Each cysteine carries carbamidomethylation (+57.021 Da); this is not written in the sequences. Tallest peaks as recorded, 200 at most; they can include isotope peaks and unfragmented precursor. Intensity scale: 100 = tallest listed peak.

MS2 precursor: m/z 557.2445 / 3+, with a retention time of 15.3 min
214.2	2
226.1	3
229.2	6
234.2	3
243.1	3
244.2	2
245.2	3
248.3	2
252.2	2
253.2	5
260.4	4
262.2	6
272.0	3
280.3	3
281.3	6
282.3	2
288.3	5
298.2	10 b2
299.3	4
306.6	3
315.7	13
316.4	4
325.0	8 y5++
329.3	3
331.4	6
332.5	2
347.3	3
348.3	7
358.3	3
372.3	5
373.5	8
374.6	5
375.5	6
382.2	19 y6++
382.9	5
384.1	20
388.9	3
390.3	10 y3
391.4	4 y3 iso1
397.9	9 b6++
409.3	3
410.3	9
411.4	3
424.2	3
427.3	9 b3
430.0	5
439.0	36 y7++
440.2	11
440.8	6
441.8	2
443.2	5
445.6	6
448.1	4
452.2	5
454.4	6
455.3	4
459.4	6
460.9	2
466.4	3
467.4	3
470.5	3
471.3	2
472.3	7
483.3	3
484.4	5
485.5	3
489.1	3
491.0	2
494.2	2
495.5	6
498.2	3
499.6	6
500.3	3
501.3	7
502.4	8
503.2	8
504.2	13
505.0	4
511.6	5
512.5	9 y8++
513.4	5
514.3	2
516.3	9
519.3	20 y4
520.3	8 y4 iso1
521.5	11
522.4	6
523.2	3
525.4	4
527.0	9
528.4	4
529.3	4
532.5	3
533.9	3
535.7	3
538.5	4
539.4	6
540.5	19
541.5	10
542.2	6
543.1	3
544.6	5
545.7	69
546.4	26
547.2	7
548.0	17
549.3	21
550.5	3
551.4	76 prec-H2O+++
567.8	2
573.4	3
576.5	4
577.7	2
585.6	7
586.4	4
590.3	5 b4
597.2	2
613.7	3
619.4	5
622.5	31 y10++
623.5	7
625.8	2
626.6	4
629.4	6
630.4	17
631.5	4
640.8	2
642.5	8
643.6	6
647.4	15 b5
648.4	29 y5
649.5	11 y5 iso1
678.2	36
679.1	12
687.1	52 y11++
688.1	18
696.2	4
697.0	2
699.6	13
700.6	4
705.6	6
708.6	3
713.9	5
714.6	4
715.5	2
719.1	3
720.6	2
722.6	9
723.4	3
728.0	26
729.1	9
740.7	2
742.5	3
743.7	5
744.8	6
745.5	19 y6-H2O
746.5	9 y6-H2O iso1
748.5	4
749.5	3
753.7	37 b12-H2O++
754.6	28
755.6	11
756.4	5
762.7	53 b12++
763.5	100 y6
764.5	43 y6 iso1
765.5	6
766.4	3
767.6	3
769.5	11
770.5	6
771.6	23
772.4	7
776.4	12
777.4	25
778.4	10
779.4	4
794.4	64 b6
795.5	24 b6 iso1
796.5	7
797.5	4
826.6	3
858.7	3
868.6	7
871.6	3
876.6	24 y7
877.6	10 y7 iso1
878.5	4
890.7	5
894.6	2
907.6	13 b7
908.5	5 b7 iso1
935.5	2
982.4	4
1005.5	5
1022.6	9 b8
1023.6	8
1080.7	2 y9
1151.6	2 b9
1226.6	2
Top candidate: CHEYGFLDEEKDK
Estimated probability: 0.99
Other candidates: none
Calculated monoisotopic mass: 1668.7090 Da | Precursor error: +1.6 ppm | Share of listed intensity explained: 42% | Backbone bonds with an ion: 10 of 12 | From protein: Small ribosomal subunit protein uS4 (LINF_070012400, A0A6L0XRV2) | Protein positions: 79-91

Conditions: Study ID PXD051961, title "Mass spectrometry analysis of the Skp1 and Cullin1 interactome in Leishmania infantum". The sample is from Leishmania infantum. Experimental condition: material: promastigote cells; genotype: parental Cas9 T7 (untagged control); treatment: anti-myc pull-down, no bait (control); extract: anti-myc immunoprecipitate, on-bead tryptic digest. Peptides were produced with trypsin as the protease. The peptide ions were fragmented by CID; the mass spectrometer was LTQ Orbitrap Velos. Expect fragment mass errors of up to 0.5 m/z.